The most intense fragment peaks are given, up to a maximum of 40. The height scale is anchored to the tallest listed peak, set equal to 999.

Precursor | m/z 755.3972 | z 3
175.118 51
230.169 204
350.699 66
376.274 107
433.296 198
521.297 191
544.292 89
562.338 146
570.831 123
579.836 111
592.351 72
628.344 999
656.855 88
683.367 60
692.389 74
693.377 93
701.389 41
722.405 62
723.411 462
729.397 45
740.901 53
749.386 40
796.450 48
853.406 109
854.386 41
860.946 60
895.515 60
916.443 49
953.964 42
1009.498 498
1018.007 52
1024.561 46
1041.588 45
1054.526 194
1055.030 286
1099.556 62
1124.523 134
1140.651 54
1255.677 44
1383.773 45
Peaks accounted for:
376.274 → y1
433.296 → y2
562.338 → y3
693.377 → y4
853.406 → y5
1009.498 → y7
1124.523 → y8
860.946 → y13 2+
544.292 → b3
350.699 → b4 2+
1041.588 → b7
521.297 → b7 2+
1140.651 → b8
570.831 → b8 2+
1255.677 → b9
628.344 → b9 2+
656.855 → b10 2+
916.443 → b14 2+
683.367 → b4-NH3
796.450 → b5-NH3
895.515 → b6-NH3
1024.561 → b7-NH3
749.386 → parent-H2O 3+
230.169 → tag ion
Ranking: {"[TMT6plex]-AQDRIVEVN[Deamidated]GVC[Carbamidomethyl]MEGK[TMT6plex]": "confident, 99%"}
Elemental formula: C89[13C]8H164N24[15N]2O31S2 | Monoisotopic mass: 2263.1706 Da | Error: -0.4 ppm | Explained intensity: 68% | Bond coverage: 11 of 15 | Protein: Na(+)/H(+) exchange regulatory cofactor NHE-RF (SLC9A3R1, A0ABI8AF27) | Residues: 202-217 | Taxon: Felis catus | Order not shown by the fragments: A1-D3, I5-E7

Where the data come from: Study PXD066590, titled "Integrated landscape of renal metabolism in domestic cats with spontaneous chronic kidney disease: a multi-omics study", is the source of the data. Organism of origin: Felis catus. Experimental condition: material: kidney cortex. Protein cleavage by trypsin. The measurements were made on Orbitrap Fusion Lumos.